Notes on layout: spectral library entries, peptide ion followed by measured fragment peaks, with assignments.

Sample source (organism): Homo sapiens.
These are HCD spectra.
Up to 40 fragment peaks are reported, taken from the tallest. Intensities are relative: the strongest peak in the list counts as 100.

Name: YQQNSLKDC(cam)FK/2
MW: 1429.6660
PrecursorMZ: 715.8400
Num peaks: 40
101.071 12 immonium Q
120.081 7 immonium F
129.102 18 y1-H2O
130.086 9 y1-NH3
136.076 100 immonium Y
147.113 23 y1
181.097 58
264.135 6 a2
275.103 21 b2-NH3
292.129 75 b2
294.182 11 y2
420.188 11 b3
454.211 24 y3
561.275 13 y9-H2O++
561.769 25 y9-NH3++
569.240 25 y4
570.284 18 y9++
616.790 7
617.285 7
625.305 12 y10-H2O++
625.798 35 y10-NH3++
634.308 13 y10++
639.788 7
689.807 6
697.333 22 y5
698.327 29
706.834 8 parent-H2O++
707.330 25 parent-NH3++
810.419 14 y6
897.450 23 y7
977.466 12 b8
994.469 10 y8-NH3
1011.491 46 y8
1013.474 8
1105.498 5
1121.542 10 y9-H2O
1122.531 40 y9-NH3
1137.496 5 b9
1139.552 49 y9
1284.559 5 b10
Match confidence: almost certain

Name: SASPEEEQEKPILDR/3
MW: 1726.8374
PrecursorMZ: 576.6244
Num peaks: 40
129.104 28
131.083 49 a2
147.114 7
157.099 12
159.078 57 b2
175.120 19 y1
201.089 7
212.104 10
227.105 9 internal PE
246.110 16 b3
307.189 15 y5++
319.200 7
356.150 7 internal PEE
356.207 10
403.237 8 y3
455.276 14
494.924 100 y12+++
517.930 17
523.935 17 y13+++
528.263 14
538.318 8
556.323 7
564.312 9 y9++
613.378 70 y5
614.391 15
619.829 9 y10-H2O++
628.832 23 y10++
629.335 25 y10++ isotope
670.368 46
684.356 13 y11-H2O++
684.847 10 y11-NH3++
693.356 43 y11++
713.381 7
741.475 12 y6
741.881 98 y12++
785.398 56 y13++
844.424 9
870.525 10
958.474 8
998.570 9 y8
Match confidence: almost certain